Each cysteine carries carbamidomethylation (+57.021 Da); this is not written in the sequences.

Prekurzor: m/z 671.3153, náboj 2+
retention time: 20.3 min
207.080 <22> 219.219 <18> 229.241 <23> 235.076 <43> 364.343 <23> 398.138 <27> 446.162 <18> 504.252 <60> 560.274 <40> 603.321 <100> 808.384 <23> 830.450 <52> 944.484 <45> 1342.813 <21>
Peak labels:
  207.080 a2
  235.076 b2
  398.138 b3
  504.252 y4
  603.321 y5
  830.450 y7
  944.484 y8
Call: M[Oxidation]SYNNIVTNNR (99%)
Mods: oxidation on M1
Calculated monoisotopic mass: 1340.6143 Da
Share of listed intensity explained: 68%
Backbone bonds with an ion: 5 of 10
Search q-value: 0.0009
Observed mass: 1340.616 Da
Stretches of unproven order: M1-S2, N5-I6, T8-R11

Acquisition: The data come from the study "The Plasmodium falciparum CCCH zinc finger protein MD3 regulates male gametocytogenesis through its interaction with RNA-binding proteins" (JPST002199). The study asks how the CCCH zinc finger protein MD3 controls male gametocyte development in Plasmodium falciparum. Proximity labelling (BioID) of MD3 in gametocytes, followed by mass spectrometry of the biotinylated proteins, was used to map its interaction network. Recorded for this sample: organism: Plasmodium falciparum. Proteolysis was carried out with trypsin. MS/MS fragmentation: HCD.